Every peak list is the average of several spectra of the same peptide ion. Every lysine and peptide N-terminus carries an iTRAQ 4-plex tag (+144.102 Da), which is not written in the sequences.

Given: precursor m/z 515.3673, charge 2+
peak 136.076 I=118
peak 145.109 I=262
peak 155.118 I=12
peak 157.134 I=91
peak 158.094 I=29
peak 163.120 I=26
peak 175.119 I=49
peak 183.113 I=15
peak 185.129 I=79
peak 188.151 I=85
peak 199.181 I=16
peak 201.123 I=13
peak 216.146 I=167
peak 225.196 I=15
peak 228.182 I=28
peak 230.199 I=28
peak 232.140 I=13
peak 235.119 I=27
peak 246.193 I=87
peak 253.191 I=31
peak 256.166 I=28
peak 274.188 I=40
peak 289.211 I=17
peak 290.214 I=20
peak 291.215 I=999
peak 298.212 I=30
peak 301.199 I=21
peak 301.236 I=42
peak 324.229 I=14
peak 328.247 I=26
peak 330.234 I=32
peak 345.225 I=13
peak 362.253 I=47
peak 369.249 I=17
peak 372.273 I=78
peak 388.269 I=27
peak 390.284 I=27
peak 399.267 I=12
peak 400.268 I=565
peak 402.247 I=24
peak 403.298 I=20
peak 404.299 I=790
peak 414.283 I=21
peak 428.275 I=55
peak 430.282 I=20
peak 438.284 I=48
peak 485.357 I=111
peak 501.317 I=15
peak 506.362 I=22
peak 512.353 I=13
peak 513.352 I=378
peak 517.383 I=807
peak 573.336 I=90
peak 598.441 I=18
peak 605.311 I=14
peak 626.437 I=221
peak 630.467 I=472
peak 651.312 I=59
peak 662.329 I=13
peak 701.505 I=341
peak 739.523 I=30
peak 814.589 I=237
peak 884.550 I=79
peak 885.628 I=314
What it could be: {"ALAILIK": "99%"}
Mods: only the fixed ones; Monoisotopic mass: 1028.7201 Da; Explained intensity: 79%; Backbone bonds with an ion: 6 of 6
Marked peaks: y1 at 291.215, y3 at 517.383, y2 at 404.299, b3 at 400.268, y4 at 630.467, b4 at 513.352, y5 at 701.505, whole tag at 145.109, y6 at 814.589, b5 at 626.437, b1 at 216.146, a4 at 485.357, int LA-CO at 157.134, a1 at 188.151, int LA at 185.129, a3 at 372.273, a2 at 301.236, y1-NH3 at 274.188, int LAI at 298.212, b6 at 739.523, precursor-H2O^2 at 506.362, a5 at 598.441

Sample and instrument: Origin (species): Plasmodium falciparum. Acquired with HCD fragmentation.